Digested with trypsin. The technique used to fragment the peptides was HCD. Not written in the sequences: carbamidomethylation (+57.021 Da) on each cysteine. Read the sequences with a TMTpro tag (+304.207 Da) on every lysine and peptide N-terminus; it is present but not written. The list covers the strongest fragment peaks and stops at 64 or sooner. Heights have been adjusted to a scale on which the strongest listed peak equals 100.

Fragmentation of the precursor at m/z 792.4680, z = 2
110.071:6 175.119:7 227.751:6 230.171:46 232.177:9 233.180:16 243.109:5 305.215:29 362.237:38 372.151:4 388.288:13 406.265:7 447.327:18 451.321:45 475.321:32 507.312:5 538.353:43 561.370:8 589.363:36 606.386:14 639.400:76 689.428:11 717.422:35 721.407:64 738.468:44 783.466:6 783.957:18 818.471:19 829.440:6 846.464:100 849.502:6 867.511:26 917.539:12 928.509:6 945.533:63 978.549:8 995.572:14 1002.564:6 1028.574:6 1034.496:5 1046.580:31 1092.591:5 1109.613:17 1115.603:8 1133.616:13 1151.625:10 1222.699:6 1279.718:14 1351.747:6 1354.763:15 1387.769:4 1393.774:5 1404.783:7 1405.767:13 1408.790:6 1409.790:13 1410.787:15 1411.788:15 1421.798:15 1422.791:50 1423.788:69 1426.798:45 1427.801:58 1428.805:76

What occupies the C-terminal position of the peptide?
Lysine (K)

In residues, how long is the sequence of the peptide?
9 residues long.

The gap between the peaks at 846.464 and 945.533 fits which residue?
Measured gap 99.069 versus residue mass 99.068: a match to valine (V).

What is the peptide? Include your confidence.
GLNQEVTSK (prob. 0.99)

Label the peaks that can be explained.
451.321 [y1]; 538.353 [y2]; 639.400 [y3]; 738.468 [y4]; 867.511 [y5]; 995.572 [y6]; 1109.613 [y7]; 1222.699 [y8]; 362.237 [b1]; 475.321 [b2]; 589.363 [b3]; 717.422 [b4]; 846.464 [b5]; 945.533 [b6]; 1046.580 [b7]; 1133.616 [b8]; 849.502 [y5-H2O]; 978.549 [y6-NH3]; 1092.591 [y7-NH3]; 829.440 [b5-NH3]; 928.509 [b6-NH3]; 1028.574 [b7-H2O]; 1115.603 [b8-H2O]; 447.327 [a2]; 561.370 [a3]; 689.428 [a4]; 818.471 [a5]; 917.539 [a6]; 783.466 [p-H2O^2+]; 783.957 [p-NH3^2+]; 243.109 [internal-NQ]; 372.151 [internal-NQE]; 305.215 [tag ion]